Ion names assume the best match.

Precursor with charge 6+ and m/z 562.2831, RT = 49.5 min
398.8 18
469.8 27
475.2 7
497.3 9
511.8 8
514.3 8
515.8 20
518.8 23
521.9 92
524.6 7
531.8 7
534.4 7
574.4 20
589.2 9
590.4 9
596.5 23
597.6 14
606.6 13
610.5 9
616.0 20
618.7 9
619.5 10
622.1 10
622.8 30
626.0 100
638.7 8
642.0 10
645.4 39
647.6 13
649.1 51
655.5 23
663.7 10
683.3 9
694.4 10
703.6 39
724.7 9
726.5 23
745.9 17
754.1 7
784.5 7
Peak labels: 475.2 y4 | 590.4 y5 | 754.1 y14^2+ | 784.5 b7 | 645.4 b11^2+ | 703.6 y6 or y13^2+
Proposed peptide: [+42.0106]-SDPARKSFTEQGKEKMTPDSSKSTLDKAKE, good
Modifications: acetylation on the N-terminus
Share of listed intensity explained: 14%
Bond coverage: 5 of 29
Source protein: Heat shock protein hsp9 (hsp9, P50519)
Protein's organism: Schizosaccharomyces pombe
Order not fixed by the main ion series: S1-S7, F8-Q11, G12-M16, T17-L25, K27-E30

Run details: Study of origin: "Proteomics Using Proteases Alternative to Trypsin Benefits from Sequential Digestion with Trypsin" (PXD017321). Source species: Schizosaccharomyces pombe OY26. Conditions of this sample: strain: oy26; material: whole cell lysate; extract: in-gel digest with GluC. Protein digestion was performed with Glu-C. Peptides were fragmented with CID and the spectra were recorded on LTQ Orbitrap Elite. Fragment m/z values are accurate only to about 0.5.